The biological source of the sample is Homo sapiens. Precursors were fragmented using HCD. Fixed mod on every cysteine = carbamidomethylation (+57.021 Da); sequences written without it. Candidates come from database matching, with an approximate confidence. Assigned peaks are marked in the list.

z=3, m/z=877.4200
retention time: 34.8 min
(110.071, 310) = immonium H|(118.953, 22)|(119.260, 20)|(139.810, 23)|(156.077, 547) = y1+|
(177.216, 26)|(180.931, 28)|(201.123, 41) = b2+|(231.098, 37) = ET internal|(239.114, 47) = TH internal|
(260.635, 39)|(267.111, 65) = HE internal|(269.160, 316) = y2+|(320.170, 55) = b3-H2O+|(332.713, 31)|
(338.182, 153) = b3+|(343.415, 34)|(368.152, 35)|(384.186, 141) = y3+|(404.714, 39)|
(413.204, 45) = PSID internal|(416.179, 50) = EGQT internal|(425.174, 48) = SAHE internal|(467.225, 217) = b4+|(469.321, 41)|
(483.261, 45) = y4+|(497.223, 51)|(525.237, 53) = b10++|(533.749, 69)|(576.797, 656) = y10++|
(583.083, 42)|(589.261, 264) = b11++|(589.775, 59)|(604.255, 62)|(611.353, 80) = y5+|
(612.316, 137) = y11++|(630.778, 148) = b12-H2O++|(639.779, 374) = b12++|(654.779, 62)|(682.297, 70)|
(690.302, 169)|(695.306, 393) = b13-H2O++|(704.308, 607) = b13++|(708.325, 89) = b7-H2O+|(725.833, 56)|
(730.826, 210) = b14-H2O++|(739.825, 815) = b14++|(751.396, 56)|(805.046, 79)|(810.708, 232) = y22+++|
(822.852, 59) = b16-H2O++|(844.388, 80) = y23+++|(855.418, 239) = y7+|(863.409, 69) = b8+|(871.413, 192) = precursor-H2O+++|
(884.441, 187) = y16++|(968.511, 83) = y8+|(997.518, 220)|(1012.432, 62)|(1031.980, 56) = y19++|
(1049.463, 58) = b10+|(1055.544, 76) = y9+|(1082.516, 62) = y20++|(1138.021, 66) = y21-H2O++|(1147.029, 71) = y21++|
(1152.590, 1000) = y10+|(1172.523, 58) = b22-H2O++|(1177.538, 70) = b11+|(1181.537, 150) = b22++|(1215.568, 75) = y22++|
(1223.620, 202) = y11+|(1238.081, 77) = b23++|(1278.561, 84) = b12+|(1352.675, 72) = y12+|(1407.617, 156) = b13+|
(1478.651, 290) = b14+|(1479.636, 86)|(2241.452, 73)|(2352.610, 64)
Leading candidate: VTHETSAHEGQTEAPSIDEKVDLH
P(correct): 90%
Modified residues: none | Elemental formula: C110H172N32O43 | Calculated mass: 2629.2256 Da | Precursor error: +4.8 ppm | Matched intensity: 86% | From protein: Ubiquitin carboxyl-terminal hydrolase isozyme L3 (UCHL3, P15374) | Precursor neutral mass: 2629.238 Da | Stretches of unproven order: S6-H8, E9-G10, D18-E19